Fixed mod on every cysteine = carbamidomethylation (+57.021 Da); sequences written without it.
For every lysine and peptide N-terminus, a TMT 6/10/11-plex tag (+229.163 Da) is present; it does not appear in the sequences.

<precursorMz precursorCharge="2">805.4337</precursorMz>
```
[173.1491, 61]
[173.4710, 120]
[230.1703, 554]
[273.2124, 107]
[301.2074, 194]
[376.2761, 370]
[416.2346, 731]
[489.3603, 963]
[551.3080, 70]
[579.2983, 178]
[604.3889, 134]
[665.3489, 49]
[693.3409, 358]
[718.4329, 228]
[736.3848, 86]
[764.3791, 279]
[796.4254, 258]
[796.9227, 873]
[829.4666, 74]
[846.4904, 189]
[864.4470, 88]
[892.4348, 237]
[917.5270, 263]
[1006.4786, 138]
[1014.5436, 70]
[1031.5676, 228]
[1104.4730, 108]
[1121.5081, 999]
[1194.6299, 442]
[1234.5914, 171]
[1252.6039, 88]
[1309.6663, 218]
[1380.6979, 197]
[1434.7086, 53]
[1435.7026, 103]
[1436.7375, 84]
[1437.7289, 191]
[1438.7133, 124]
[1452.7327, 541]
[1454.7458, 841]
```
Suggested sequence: ADYNAQNDLK
Match confidence: firm
Chemical formula: C64[13C]8H114N16[15N]2O23
Cleavages seen: 9 of 9
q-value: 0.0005
Source protein: Nicastrin (CHLRE_06g294400v5, A0A2K3DQH1)
Protein positions: 141-150
Taxon: Chlamydomonas reinhardtii
Order not shown by the fragments: none
Fragment matches: 230.1703 is whole tag, 273.2124 is a1+, 301.2074 is b1+, 376.2761 is y1+, 416.2346 is b2+, 489.3603 is y2+, 551.3080 is a3+, 579.2983 is b3+, 604.3889 is y3+, 665.3489 is a4+, 693.3409 is b4+, 718.4329 is y4+, 736.3848 is a5+, 764.3791 is b5+, 796.4254 is precursor-H2O++, 796.9227 is precursor-NH3++, 829.4666 is y5-NH3+, 846.4904 is y5+, 864.4470 is a6+, 892.4348 is b6+, 917.5270 is y6+, 1006.4786 is b7+, 1014.5436 is y7-NH3+, 1031.5676 is y7+, 1104.4730 is b8-NH3+, 1121.5081 is b8+, 1194.6299 is y8+, 1234.5914 is b9+, 1309.6663 is y9+

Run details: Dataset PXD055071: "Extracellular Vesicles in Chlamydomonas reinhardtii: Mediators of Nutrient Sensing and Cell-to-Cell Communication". Sample organism: Chlamydomonas reinhardtii. Sample conditions: material: extracellular vesicles from culture medium. Protease: trypsin. Data were collected with HCD fragmentation on Orbitrap Fusion.